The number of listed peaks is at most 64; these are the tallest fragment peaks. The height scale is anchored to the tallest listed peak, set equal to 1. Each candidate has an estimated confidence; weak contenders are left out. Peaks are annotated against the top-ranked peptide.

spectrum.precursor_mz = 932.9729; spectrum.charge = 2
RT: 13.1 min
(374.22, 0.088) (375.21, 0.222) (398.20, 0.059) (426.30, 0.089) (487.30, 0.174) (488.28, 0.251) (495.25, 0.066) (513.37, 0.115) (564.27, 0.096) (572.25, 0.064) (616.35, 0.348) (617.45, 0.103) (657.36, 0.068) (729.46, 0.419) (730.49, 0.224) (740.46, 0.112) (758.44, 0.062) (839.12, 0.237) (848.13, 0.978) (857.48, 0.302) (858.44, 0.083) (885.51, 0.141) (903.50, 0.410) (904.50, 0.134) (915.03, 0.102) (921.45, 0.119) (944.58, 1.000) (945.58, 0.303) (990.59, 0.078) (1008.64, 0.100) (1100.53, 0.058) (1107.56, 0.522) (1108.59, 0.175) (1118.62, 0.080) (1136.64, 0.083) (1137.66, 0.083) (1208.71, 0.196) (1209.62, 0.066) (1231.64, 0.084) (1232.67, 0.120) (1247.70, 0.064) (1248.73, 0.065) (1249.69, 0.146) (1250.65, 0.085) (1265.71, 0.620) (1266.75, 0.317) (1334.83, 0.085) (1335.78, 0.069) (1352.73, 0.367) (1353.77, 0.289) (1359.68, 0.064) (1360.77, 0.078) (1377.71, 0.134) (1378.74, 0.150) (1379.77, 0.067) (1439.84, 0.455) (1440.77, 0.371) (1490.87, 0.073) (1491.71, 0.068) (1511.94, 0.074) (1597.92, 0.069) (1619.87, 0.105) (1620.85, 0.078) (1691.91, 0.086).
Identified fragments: y(3) 375.21 | a(5) 398.20 | b(5) 426.30 | y(4) 488.28 | b(6)-H2O 495.25 | b(6) 513.37 | a(7) 572.25 | y(5) 616.35 | y(5) isotope 617.45 | b(8) 657.36 | y(6) 729.46 | y(6) isotope 730.49 | b(9)-H2O 740.46 | b(9) 758.44 | y(16)-H2O 2+ 839.12 | y(16) 2+ 848.13 | y(7) 857.48 | y(7) isotope 858.44 | b(10)-H2O 903.50 | b(10)-H2O isotope 904.50 | b(10) 921.45 | y(8) 944.58 | y(8) isotope 945.58 | b(11)-H2O 990.59 | b(11) 1008.64 | y(9) 1107.56 | y(9) isotope 1108.59 | b(12)-H2O 1118.62 | b(12) 1136.64 | y(10) 1208.71 | y(10) isotope 1209.62 | b(13)-H2O 1231.64 | b(13)-NH3 1232.67 | y(11)-H2O 1247.70 | y(11)-NH3 1248.73 | b(13) 1249.69 | b(13) isotope 1250.65 | y(11) 1265.71 | y(11) isotope 1266.75 | y(12) 1352.73 | y(12) isotope 1353.77 | b(14)-H2O 1359.68 | b(14)-NH3 1360.77 | b(14) 1377.71 | y(13) 1439.84 | y(13) isotope 1440.77 | b(15) 1490.87 | b(15) isotope 1491.71 | y(15) 1597.92 | b(16) 1619.87 | b(16) isotope 1620.85
Possible sequences:
- GLPSASSGTYSQLQLQ(deam)AR (prob. 75%)
- GLPSASSGTYSQLQ(deam)LQAR (prob. 20%)

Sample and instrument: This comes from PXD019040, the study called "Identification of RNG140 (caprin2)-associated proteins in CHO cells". The sample comes from Rattus norvegicus. Anti-GFP agarose immunoprecipitation from cell lysates, PBS washes, SDS-PAGE with Coomassie staining, excision of gel slices, in-gel trypsin digestion, LC-MS/MS on an LTQ Orbitrap Elite. Sample details: strain: CHO; material: cells; genotype: stable expression of RNG140-GFP; treatment: anti-GFP immunoprecipitation; extract: immunoprecipitate, in-gel trypsin digest. Peptides were generated by digestion with trypsin. Note that the instrument was LTQ Orbitrap Elite. MS2 resolution: low (0.5 m/z tolerance).